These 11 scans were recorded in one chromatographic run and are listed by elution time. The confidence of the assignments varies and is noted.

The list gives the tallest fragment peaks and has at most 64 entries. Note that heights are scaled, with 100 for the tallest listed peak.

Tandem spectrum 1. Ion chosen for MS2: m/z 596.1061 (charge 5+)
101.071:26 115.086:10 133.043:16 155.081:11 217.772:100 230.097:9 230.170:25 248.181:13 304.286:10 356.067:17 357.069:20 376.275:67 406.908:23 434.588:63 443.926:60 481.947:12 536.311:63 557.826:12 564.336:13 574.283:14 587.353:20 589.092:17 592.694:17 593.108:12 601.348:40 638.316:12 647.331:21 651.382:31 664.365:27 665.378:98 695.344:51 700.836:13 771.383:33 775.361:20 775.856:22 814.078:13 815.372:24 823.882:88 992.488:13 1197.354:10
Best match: [TMT6plex]-K[TMT6plex]RPC[Carbamidomethyl]NSQPC[Carbamidomethyl]NQRPDDQC[Carbamidomethyl]K[TMT6plex] picked at isotope +1
Probability correct: 98%
Lower-ranked matches: none close
Modified residues: a TMT 6/10/11-plex tag on the N-terminus, a TMT 6/10/11-plex tag on K1, carbamidomethylation on C4, carbamidomethylation on C9, carbamidomethylation on C17 and a TMT 6/10/11-plex tag on K18; Calculated mass: 2974.4892 Da; From protein: ADAMTS-like protein 4 (Adamtsl4, Q4FZU4)
Ion assignments: imm. Q = 101.071; imm. C(cam) = 133.043; intact tag = 230.170; y(1) = 376.275; b(7)^3 = 443.926; y(2) = 536.311; b(5)^2 = 557.826; y(7)^2 = 574.283; b(6)^2 = 601.348; y(8)^2 = 638.316; y(3)-17 = 647.331; y(3) = 664.365; b(7)^2 = 665.378; y(9)^2 = 695.344; b(15)^3 = 771.383; y(10)^2 = 775.361; y(10)^2 iso1 = 775.856; b(16)^3 = 814.078; y(11)-17^2 = 815.372; y(11)^2 = 823.882

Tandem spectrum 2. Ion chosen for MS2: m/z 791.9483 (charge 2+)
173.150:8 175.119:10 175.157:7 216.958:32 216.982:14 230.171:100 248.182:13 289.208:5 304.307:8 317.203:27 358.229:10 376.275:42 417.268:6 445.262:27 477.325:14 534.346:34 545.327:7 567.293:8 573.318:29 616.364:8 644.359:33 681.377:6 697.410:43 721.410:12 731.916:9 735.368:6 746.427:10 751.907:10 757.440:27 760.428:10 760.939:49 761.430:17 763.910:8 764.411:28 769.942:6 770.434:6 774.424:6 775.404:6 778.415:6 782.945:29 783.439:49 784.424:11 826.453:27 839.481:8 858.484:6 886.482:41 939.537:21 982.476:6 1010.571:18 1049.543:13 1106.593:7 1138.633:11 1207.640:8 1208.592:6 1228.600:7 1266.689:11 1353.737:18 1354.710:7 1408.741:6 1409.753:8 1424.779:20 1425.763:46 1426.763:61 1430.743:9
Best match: [TMT6plex]-SQQALEYGTK[TMT6plex]
Probability correct: 99%
Lower-ranked matches: none close
Modified residues: a TMT 6/10/11-plex tag on the N-terminus and a TMT 6/10/11-plex tag on K10; Calculated mass: 1581.8768 Da; Termini: one end was not made by the enzyme
Ion assignments: intact tag = 230.171; a(1) = 289.208; b(1) = 317.203; y(1) = 376.275; a(2) = 417.268; b(2) = 445.262; y(2) = 477.325; y(3) = 534.346; a(3) = 545.327; b(3) = 573.318; a(4) = 616.364; b(4) = 644.359; y(4) = 697.410; b(5) = 757.440; prec-18^2 = 782.945; prec-17^2 = 783.439; y(5) = 826.453; b(6) = 886.482; y(6) = 939.537; y(7) = 1010.571; b(7) = 1049.543; y(8) = 1138.633; y(9) = 1266.689

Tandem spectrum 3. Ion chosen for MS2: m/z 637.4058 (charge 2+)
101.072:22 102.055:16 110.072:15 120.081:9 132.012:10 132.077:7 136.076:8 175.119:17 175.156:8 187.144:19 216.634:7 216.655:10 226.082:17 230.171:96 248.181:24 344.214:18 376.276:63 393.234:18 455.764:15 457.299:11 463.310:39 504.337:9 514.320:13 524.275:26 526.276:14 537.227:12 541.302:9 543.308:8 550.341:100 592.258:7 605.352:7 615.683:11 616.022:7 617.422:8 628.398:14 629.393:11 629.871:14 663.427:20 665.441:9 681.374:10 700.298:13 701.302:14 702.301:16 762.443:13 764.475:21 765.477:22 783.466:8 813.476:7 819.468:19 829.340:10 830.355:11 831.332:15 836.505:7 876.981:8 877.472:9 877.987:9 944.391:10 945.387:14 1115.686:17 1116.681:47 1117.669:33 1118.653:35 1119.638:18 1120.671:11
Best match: [TMT6plex]-ANQLIQK[TMT6plex] picked at isotope +1
Probability correct: 30%
Lower-ranked matches: none close
Ion assignments: imm. Q = 101.072; intact tag = 230.171; y(1) = 376.276; y(2) = 504.337; b(3)-17 = 526.276; b(3) = 543.308; y(3) = 617.422; prec-17^2 = 628.398

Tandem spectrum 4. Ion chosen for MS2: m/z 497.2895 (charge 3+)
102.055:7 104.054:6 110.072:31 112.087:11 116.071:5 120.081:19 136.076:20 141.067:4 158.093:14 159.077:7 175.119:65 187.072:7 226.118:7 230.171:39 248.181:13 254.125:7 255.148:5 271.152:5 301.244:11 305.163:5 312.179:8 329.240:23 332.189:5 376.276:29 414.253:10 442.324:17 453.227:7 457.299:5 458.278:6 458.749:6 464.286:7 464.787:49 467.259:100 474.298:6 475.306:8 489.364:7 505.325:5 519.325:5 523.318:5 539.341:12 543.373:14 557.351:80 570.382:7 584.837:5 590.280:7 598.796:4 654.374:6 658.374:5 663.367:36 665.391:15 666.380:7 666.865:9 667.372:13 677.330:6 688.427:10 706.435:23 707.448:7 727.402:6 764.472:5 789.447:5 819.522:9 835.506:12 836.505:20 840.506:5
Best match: [TMT6plex]-VLN[Deamidated]NRPIMFR
Probability correct: 99%
Lower-ranked matches: none close
Modified residues: a TMT 6/10/11-plex tag on the N-terminus and deamidation on N3; Calculated mass: 1488.8438 Da
Ion assignments: imm. M = 104.054; imm. R-17 = 112.087; imm. F = 120.081; y(1)-17 = 158.093; y(1) = 175.119; intact tag = 230.171; internal NR = 271.152; a(1) = 301.244; y(2)-17 = 305.163; b(1) = 329.240; y(5)^2 = 332.189; b(5)^2 = 414.253; b(2) = 442.324; y(3) = 453.227; y(7)-17^2 = 458.749; y(7)^2 = 467.259; b(7)^2 = 519.325; b(3)-18 = 539.341; b(3) = 557.351; b(8)^2 = 584.837; b(4)-17 = 654.374; b(9)^2 = 658.374; y(5) = 663.367

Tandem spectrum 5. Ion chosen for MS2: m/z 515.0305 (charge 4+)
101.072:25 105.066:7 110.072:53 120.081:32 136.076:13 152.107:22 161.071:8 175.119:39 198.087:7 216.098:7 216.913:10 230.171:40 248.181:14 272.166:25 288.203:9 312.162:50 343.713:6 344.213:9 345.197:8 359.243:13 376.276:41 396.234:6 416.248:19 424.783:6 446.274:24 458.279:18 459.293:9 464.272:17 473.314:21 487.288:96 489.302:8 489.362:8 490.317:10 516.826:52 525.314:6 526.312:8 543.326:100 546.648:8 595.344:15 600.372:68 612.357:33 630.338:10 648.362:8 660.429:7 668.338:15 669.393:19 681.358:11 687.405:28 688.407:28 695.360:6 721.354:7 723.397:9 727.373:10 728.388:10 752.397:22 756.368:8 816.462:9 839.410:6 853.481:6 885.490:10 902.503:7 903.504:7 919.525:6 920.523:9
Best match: [TMT6plex]-SFPC[Carbamidomethyl]FDEPN[Deamidated]K[TMT6plex]K[TMT6plex]
Probability correct: 65%
Lower-ranked matches: none close
Ion assignments: imm. F = 120.081; intact tag = 230.171; y(1) = 376.276; y(3)^2 = 424.783; b(2) = 464.272; y(4)^2 = 473.314; y(6)^2 = 595.344; b(4) = 721.354

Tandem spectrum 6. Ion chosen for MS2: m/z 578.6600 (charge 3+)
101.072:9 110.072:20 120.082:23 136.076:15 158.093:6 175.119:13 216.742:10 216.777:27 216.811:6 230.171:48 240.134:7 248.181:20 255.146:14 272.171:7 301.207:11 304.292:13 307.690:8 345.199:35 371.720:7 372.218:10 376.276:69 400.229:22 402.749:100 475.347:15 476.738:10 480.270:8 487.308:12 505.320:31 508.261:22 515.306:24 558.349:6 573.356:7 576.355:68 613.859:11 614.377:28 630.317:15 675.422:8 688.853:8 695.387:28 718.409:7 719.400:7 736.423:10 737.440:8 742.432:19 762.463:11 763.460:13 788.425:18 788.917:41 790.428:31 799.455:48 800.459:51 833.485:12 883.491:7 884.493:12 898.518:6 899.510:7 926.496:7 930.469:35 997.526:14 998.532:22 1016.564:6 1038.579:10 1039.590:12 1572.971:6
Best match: no confident match

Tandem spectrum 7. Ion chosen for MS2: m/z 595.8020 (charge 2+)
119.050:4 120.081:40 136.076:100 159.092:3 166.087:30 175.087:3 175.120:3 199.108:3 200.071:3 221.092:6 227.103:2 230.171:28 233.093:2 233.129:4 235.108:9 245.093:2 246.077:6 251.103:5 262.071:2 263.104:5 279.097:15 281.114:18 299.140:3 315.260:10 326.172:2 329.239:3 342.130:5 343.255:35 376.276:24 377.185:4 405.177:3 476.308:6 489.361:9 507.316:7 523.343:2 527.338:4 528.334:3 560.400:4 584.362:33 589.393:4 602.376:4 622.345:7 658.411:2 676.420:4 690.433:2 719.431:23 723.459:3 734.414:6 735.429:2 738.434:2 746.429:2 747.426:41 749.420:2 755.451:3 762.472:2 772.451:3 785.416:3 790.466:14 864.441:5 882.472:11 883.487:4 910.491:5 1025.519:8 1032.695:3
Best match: [TMT6plex]-LPSGYYDF
Probability correct: 98%
Lower-ranked matches: none close
Modified residues: a TMT 6/10/11-plex tag on the N-terminus; Calculated mass: 1189.5858 Da; From protein: Dolichyl-diphosphooligosaccharide--protein glycosyltransferase subunit 2 (Rpn2, P25235); Termini: one end was not made by the enzyme
Ion assignments: imm. F = 120.081; imm. Y = 136.076; y(1) = 166.087; internal GY = 221.092; intact tag = 230.171; internal YD-28 = 251.103; y(2)-18 = 263.104; internal YD = 279.097; y(2) = 281.114; a(1) = 315.260; b(1) = 343.255; internal PSGY = 405.177; b(3) = 527.338; b(4) = 584.362; a(5) = 719.431; b(5) = 747.426; b(6) = 910.491; b(7) = 1025.519

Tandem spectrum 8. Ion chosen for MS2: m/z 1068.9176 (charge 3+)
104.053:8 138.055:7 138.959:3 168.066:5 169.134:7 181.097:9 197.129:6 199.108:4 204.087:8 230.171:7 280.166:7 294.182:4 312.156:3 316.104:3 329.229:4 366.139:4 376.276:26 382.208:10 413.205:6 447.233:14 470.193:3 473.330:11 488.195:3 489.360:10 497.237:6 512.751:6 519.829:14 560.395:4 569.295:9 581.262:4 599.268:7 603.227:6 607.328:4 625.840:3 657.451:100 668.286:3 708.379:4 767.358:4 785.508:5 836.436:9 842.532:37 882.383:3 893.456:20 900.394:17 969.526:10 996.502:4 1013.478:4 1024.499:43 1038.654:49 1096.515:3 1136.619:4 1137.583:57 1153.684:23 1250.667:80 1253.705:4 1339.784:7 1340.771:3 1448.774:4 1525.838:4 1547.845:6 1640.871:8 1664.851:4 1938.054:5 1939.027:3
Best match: [TMT6plex]-TEFTQGMILP[Oxidation]TVNGESVDPVGQPALK[TMT6plex] picked at isotope +2
Probability correct: 90%
Lower-ranked matches: none close
Modified residues: a TMT 6/10/11-plex tag on the N-terminus, oxidation on P10 and a TMT 6/10/11-plex tag on K26; Calculated mass: 3201.6997 Da; From protein: Activator of 90 kDa heat shock protein ATPase homolog 1 (Ahsa1, M0R811)
Ion assignments: imm. M = 104.053; internal PV-28 = 169.134; internal PV = 197.129; intact tag = 230.171; internal VDP = 312.156; y(4)^2 = 329.229; y(1) = 376.276; internal PVGQ = 382.208; y(2) = 489.360; y(8)^2 = 519.829; y(3) = 560.395; b(3) = 607.328; y(4) = 657.451; b(4) = 708.379; y(5) = 785.508; b(5) = 836.436; y(6) = 842.532; b(6) = 893.456; a(7) = 996.502; b(7) = 1024.499; y(8) = 1038.654; b(8) = 1137.583; y(9) = 1153.684; b(9) = 1250.667; y(11) = 1339.784; y(13) = 1525.838

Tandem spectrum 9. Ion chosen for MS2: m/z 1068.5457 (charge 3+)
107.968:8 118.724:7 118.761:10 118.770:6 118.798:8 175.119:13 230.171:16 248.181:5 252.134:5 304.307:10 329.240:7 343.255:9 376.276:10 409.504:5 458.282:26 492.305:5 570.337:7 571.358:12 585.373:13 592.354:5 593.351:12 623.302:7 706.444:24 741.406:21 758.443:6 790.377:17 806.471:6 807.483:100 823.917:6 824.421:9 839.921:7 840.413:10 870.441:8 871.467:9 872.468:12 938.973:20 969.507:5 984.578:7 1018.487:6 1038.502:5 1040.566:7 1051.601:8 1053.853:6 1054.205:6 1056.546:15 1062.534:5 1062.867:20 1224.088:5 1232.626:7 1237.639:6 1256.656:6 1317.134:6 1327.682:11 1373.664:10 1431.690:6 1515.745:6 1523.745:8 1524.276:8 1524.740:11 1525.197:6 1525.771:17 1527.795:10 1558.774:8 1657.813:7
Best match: [TMT6plex]-LDLWNLNNDTEVPTASISVEGNPALNR, carrying a sodium ion in place of a proton (+21.982 Da) at an undetermined site
Probability correct: 90%
Lower-ranked matches: none close
From protein: Cytoplasmic dynein 1 intermediate chain 2 (Dync1i2, Q62871)
Ion assignments: y(1) = 175.119; intact tag = 230.171; b(1) = 343.255; b(2) = 458.282; y(5) = 570.337; b(3) = 571.358; y(7) = 741.406; y(8) = 870.441; y(18)^2 = 938.973; y(9) = 969.507; b(6) = 984.578; y(10) = 1056.546; prec-18^3 = 1062.534; prec-17^3 = 1062.867; y(23)^2 = 1224.088; y(12) = 1256.656; y(24)^2 = 1317.134; b(9) = 1327.682; y(25)^2 = 1373.664

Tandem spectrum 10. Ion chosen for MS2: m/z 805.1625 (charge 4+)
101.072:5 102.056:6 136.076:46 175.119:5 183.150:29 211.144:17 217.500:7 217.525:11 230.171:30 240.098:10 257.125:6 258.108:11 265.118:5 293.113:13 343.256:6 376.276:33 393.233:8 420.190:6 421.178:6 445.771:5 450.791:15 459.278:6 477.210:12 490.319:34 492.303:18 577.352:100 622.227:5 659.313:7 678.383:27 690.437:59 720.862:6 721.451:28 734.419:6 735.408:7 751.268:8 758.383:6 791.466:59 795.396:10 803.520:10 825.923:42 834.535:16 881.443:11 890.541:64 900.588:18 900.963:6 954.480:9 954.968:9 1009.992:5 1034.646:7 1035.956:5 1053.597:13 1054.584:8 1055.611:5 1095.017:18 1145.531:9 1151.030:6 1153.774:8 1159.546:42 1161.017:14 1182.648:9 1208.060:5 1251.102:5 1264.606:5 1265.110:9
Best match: [TMT6plex]-YVWLVYEQEQPLNC[Carbamidomethyl]DEPILSNK[TMT6plex] with a sodium ion in place of a proton (+21.982 Da); the site is not settled
Probability correct: 90%
Lower-ranked matches: none close
From protein: Phosphatidylethanolamine-binding protein 1 (Pebp1, P31044)
Ion assignments: imm. Q = 101.072; imm. E = 102.056; imm. Y = 136.076; internal PL-28 = 183.150; internal PL = 211.144; intact tag = 230.171; internal EQ-18 = 240.098; internal EQ = 258.108; internal YE-28 = 265.118; internal YE = 293.113; y(1) = 376.276; b(1) = 393.233; y(6)^2 = 450.791; y(2) = 490.319; b(2) = 492.303; y(3) = 577.352; internal PLNC[Carbamidomethyl]D[Cation:Na] = 622.227; b(3) = 678.383; y(4) = 690.437; y(10)^2 = 720.862; internal PLNC[Carbamidomethyl]D[Cation:Na]E = 751.268; b(4) = 791.466; y(5) = 803.520; y(12)^2 = 825.923; y(13)-17^2 = 881.443; b(5) = 890.541; y(14)^2 = 954.480; y(15)-17^2 = 1009.992; b(6) = 1053.597; b(7) = 1182.648

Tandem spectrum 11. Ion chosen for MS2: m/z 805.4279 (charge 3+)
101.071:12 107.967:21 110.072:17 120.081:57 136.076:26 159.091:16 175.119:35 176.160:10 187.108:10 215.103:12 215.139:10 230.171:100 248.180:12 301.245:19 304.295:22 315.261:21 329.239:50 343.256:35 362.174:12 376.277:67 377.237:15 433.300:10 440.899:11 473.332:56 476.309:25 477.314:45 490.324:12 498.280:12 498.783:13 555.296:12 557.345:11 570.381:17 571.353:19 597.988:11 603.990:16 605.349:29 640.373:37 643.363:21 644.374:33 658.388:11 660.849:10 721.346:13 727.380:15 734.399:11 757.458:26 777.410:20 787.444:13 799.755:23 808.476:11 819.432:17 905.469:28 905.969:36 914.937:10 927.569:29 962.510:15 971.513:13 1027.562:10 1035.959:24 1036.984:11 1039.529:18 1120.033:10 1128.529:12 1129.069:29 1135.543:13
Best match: [TMT6plex]-FLDGDELTLADC[Carbamidomethyl]NLLPK[TMT6plex] plus a sodium ion in place of a proton (+21.982 Da), site not determined
Probability correct: 35%
Lower-ranked matches: none close
Ion assignments: imm. F = 120.081; intact tag = 230.171; y(1) = 376.277; b(1) = 377.237; y(2) = 473.332; b(2) = 490.324; b(3) = 605.349; b(5) = 777.410; prec-17^3 = 799.755; y(12)^2 = 819.432; y(14)^2 = 905.469; y(14)^2 iso1 = 905.969

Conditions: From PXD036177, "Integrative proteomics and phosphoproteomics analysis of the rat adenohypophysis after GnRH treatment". The sample comes from Rattus norvegicus. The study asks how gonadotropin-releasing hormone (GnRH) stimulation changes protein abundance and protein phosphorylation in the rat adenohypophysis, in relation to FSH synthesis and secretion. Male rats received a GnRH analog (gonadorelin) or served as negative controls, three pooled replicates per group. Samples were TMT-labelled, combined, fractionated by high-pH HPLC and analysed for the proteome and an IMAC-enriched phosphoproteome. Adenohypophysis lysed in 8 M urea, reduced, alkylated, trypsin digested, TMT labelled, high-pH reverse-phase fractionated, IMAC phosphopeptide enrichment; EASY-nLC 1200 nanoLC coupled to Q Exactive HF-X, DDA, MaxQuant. Experimental condition: material: adenohypophysis; multiplexed conditions: negative control and GnRH (gonadorelin) treated. The protease here was trypsin. Frag. method: HCD.